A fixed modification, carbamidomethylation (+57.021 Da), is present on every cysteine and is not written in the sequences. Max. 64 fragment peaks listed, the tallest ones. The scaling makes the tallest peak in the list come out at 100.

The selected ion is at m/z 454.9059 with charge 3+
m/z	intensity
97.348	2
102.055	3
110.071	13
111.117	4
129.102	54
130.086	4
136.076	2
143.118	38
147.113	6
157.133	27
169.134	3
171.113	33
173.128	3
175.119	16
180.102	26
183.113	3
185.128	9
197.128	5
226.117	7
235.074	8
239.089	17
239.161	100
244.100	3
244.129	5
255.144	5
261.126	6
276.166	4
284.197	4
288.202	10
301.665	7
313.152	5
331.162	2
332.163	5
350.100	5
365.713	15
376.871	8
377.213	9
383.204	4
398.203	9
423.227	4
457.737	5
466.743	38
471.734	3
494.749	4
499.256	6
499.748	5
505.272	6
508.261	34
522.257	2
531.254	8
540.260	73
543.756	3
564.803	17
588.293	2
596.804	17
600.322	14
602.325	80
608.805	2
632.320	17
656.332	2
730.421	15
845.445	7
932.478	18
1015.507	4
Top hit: VAIM[Oxidation]SDKPQTTR
Posterior probability: 99%
PTMs: oxidation on M4
Formula: C56H99N17O20S
Precursor error: -1.0 ppm
Intensity explained: 65%
Neutral mass: 1361.696 Da
Annotation: 143.118: a2, 157.133: int AI-CO, 171.113: b2, 175.119: y1, 185.128: int AI, 226.117: int PQ, 235.074: int M[Oxidation]S, 244.129: int DK, 261.126: int IM[Oxidation], 276.166: y2, 284.197: b3, 301.665: y5 2+, 313.152: int SDK-H2O, 331.162: int SDK, 332.163: int AIM[Oxidation], 350.100: int M[Oxidation]SD, 365.713: y6 2+, 377.213: y3, 398.203: y10 3+, 423.227: y7 2+, 457.737: y8-H2O 2+, 466.743: y8 2+, 505.272: y4, 508.261: y9-CH4SO 2+, 531.254: y9-H2O 2+, 540.260: y9 2+, 564.803: y10-CH4SO 2+, 588.293: y10-NH3 2+, 596.804: y10 2+, 600.322: y11-CH4SO 2+, 602.325: y5, 632.320: y11 2+, 730.421: y6, 845.445: y7, 932.478: y8

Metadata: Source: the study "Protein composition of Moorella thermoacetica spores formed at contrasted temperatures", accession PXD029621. Sample from Moorella thermoacetica ATCC 39073. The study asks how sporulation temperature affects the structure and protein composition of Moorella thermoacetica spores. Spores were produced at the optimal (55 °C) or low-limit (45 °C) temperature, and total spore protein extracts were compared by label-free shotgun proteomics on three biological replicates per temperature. The sample: strain: ATCC 39073; material: spores; treatment: sporulation at 55 °C; medium: meat liver agar; extract: total spore protein extract. Proteolysis was carried out with trypsin. Instrument: Exactive Plus (fragmentation by HCD).